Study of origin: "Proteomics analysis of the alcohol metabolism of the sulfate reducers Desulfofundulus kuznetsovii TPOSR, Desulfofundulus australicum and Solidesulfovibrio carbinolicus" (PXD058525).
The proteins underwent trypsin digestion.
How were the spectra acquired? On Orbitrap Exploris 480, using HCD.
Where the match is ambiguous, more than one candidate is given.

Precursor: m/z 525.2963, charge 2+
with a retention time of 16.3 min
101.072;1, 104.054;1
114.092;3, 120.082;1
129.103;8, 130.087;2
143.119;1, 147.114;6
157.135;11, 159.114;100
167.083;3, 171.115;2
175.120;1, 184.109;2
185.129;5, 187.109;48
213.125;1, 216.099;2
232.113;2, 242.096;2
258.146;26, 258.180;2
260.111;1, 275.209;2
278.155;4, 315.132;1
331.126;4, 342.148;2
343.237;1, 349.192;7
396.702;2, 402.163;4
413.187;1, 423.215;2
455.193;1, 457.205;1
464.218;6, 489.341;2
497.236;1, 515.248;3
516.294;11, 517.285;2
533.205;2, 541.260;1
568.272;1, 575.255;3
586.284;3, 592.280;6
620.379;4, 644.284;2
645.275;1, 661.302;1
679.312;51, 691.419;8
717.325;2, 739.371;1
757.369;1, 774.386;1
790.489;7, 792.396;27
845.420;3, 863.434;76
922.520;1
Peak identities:
147.114	y(1)
275.209	y(2)
489.341	y(4)
620.379	y(5)
691.419	y(6)
790.489	y(7)
260.111	b(2)
129.103	y(1)-H2O
130.087	y(1)-NH3
258.180	y(2)-NH3
242.096	b(2)-H2O
342.148	b(3)-NH3
413.187	b(4)-NH3
644.284	b(6)-H2O
645.275	b(6)-NH3
757.369	b(7)-H2O
101.072	a(1)
232.113	a(2)
516.294	p-H2O 2+
104.054	immonium M
Ranking: {"QMVAMTLKK": "good"}
Elemental formula: C45H84N12O12S2; Calculated mass: 1048.5773 Da; Error: +0.7 ppm; Explained intensity: 13%; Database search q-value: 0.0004; Source protein: Response regulator (C3Y92_08805, A0A4P6HQ40); Position in protein: 16-24; Observed mass: 1048.578 Da; Order taken from the database: Q1-M2, T6-L7
Likely also present: SVALSQDAMK, 2+, precursor 525.27. Ions: b(2) 187.109, b(3) 258.146, y(2) 278.155, y(3) 349.192, y(4) 464.218, y(5) 592.280, y(6) 679.312, y(7) 792.396, y(8) 863.434